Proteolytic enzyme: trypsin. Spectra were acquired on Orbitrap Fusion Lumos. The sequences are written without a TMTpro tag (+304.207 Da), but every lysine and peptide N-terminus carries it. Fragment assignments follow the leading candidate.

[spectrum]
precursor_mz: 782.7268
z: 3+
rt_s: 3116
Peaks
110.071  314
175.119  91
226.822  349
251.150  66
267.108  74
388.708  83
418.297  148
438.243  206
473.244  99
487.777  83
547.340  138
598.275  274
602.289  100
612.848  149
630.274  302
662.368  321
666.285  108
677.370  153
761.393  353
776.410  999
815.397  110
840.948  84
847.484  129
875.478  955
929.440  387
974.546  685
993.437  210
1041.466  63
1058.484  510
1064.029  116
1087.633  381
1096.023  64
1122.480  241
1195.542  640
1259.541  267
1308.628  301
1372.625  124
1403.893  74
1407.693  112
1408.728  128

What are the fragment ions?
  175.119 y1
  666.285 y5
  993.437 y8
  1122.480 y9
  1259.541 y10
  630.274 y10(2+)
  1372.625 y11
  418.297 b1
  547.340 b2
  662.368 b3
  776.410 b4
  875.478 b5
  974.546 b6
  1087.633 b7
  612.848 b8(2+)
  677.370 b9(2+)
  840.948 b12(2+)
  473.244 y4-CH4SO
  602.289 y5-CH4SO
  815.397 y7-CH4SO
  929.440 y8-CH4SO
  1058.484 y9-CH4SO
  1195.542 y10-CH4SO
  598.275 y10-CH4SO(2+)
  1308.628 y11-CH4SO
  1407.693 y12-CH4SO
  847.484 a5
  761.393 precursor-CH4SO(3+)
  251.150 int IH
  267.108 int HE
  110.071 immonium H

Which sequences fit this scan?
1) IEDNVVIHENNVENM[Oxidation]TR | 0.99

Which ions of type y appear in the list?
y1, y5, y8, y9, y10 and y11.